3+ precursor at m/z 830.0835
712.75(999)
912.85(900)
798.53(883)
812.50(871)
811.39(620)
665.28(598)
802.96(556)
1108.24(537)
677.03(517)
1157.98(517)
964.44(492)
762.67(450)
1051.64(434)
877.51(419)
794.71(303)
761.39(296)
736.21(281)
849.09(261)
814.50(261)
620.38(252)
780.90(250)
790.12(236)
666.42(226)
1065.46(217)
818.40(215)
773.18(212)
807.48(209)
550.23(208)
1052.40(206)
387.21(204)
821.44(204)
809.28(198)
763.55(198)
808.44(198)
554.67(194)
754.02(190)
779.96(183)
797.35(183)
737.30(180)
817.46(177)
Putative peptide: no confident match

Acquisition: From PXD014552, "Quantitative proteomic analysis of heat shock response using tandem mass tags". Organism of origin: Saccharomyces cerevisiae. Conditions of this sample: run type: fraction series; method: TMT 2-plex, multinotch SPS-MS3, Orbitrap Fusion; fraction: super-fraction 5. Low-resolution MS/MS; allow 0.5 m/z on fragment masses.